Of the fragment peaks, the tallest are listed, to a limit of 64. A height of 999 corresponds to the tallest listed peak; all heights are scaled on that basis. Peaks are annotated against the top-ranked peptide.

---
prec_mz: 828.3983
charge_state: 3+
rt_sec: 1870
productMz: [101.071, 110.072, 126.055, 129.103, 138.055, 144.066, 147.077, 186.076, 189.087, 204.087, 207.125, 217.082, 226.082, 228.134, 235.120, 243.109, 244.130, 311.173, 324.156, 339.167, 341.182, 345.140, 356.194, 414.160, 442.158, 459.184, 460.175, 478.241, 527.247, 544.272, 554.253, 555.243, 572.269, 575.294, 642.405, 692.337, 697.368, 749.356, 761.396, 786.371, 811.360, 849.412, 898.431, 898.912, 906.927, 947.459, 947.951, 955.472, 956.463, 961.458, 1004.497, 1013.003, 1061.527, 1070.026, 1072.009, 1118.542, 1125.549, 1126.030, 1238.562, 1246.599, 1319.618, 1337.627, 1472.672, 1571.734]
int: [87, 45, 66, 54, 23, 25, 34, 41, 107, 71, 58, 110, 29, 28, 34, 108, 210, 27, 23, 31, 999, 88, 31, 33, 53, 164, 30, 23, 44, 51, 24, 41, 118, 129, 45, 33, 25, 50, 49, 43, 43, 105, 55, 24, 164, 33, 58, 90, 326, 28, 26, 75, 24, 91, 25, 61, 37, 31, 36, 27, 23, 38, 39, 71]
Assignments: {"147.077": "y1", "244.130": "y2", "341.182": "y3", "478.241": "y4", "575.294": "y5", "761.396": "y7", "955.472": "y9", "1118.542": "y10", "1246.599": "y11", "692.337": "y12 2+", "749.356": "y13 2+", "849.412": "y15 2+", "906.927": "y16 2+", "956.463": "y17 2+", "1013.003": "y18 2+", "1070.026": "y19 2+", "217.082": "b2", "345.140": "b3", "459.184": "b4", "572.269": "b5", "786.371": "b7", "1072.009": "b19 2+", "324.156": "y3-NH3", "947.459": "y17-H2O 2+", "947.951": "y17-NH3 2+", "1004.497": "y18-NH3 2+", "1125.549": "y20-NH3 2+", "442.158": "b4-NH3", "554.253": "b5-H2O", "555.243": "b5-NH3", "189.087": "a2", "544.272": "a5", "207.125": "internal PH-CO", "228.134": "internal NI", "235.120": "internal PH", "243.109": "internal QN", "356.194": "internal QNI", "101.071": "imm Q", "110.072": "imm H"}
Top candidate: SEQNIVDSINHQYGHSVPHPPQ [99%]
Mods: none; Molecular formula: C107H159N33O36; Mass error: +4.2 ppm; Explained intensity: 80%; Bond coverage: 17 of 21; Protein match: PDZ and LIM domain protein 3 isoform X1 (LOC103517780, A0A1S3DG36); Protein's organism: Diaphorina citri; Order not shown by the fragments: S1-E2, S8-I9, G14-H15, S16-V17

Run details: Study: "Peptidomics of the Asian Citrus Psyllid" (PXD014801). Organism: Diaphorina citri. Digestion: none; peptides measured without protease treatment. Spectra from Orbitrap Fusion Lumos.